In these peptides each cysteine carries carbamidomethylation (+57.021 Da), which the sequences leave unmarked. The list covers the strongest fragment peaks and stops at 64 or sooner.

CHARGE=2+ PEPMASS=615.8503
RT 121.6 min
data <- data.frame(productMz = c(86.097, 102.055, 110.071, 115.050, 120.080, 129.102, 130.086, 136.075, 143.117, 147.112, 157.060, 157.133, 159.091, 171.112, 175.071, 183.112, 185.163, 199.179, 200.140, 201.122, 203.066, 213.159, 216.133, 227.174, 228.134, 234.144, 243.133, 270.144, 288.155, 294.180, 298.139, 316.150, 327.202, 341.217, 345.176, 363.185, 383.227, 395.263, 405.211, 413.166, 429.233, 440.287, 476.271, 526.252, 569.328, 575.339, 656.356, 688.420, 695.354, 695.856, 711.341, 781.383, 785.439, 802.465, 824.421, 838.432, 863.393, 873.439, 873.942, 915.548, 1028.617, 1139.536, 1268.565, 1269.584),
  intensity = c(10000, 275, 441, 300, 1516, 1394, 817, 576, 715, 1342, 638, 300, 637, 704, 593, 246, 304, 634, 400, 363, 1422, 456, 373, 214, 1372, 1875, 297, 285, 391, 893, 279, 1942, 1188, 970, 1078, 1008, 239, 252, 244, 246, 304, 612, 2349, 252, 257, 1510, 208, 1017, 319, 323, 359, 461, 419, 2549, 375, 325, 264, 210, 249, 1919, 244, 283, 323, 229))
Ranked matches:
  SDILNLVLESK - 99%
Calculated mass: 1229.6867 Da
Mass error: -0.5 ppm
Matched intensity: 76%
Bond coverage: 9 of 10
Taxon: Mytilus edulis
Measured neutral mass: 1229.686 Da
Peak annotations:
- imm L/I, 86.097
- y7, 802.465
- y4, 476.271
- b3, 316.150
- y8, 915.548
- y2, 234.144
- y5, 575.339
- b2, 203.066
- y1-18, 129.102
- int(LN), 228.134
- y1, 147.112
- int(NLV), 327.202
- y3-18, 345.176
- y6, 688.420
- y3, 363.185
- int(ILN), 341.217
- y1-17, 130.086
- int(IL-28), 199.179
- int(LNLV), 440.287
- a2, 175.071
- int(LV), 213.159
- y7-17, 785.439
- int(LN-28), 200.140
- a3, 288.155
- y2-18, 216.133
- b4, 429.233
- int(LV-28), 185.163
- int(LE), 243.133
- b3-18, 298.139
- imm E, 102.055
- b5-17, 526.252
- int(IL), 227.174
- b6, 656.356

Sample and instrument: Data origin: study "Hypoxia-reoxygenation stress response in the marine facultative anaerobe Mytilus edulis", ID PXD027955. The origin of the sample is Mytilus edulis. Sample details: material: digestive gland mitochondria; extract: phosphoprotein enrichment; treatment: hypoxia-reoxygenation (10 min anoxia, 15 min reoxygenation). The protease here was trypsin. Spectra were acquired on Q Exactive.